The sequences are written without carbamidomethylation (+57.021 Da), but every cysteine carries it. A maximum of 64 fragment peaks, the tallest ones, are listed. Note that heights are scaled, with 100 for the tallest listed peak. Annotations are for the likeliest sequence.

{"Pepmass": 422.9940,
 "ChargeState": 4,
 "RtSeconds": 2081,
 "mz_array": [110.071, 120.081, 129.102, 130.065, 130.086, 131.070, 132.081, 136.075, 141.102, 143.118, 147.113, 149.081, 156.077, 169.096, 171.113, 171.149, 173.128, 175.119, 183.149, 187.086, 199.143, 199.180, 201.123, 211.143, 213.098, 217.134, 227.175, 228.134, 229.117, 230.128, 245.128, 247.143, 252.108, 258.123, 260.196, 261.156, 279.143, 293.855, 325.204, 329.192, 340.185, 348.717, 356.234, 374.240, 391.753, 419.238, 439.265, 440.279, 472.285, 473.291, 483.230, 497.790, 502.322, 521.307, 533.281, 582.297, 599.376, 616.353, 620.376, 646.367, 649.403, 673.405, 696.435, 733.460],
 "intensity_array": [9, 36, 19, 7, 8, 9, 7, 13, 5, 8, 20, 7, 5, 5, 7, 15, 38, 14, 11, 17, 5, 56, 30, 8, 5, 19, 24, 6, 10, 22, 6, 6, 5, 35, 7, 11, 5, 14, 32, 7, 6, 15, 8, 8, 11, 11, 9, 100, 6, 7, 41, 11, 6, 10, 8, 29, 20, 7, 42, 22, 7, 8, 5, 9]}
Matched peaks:
  175.119 y1 +R
  329.192 y3 +PG
  356.234 y6++ +LLR
  391.753 y7++ +A
  440.279 y8++ +P
  293.855 y8+++
  497.790 y9++ +D
  483.230 b4
  582.297 b5 +V
Proposed sequence: NRPDVLDPALLRPGR
Certainty: 99%
Mods: none | Formula: C73H125N25O21 | Calculated mass: 1687.9482 Da | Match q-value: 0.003 | Cleavage: one end was not made by the enzyme | Order not shown by the fragments: N1-D4, L10-R12, P13-G14

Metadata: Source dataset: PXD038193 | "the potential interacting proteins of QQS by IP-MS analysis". The material is from Arabidopsis thaliana. Sample conditions: material: anthers; time: flower stage 12-15; genotype: wild type; extract: anti-FLAG immunoprecipitation. The digesting enzyme was trypsin. Measured on LTQ (HCD).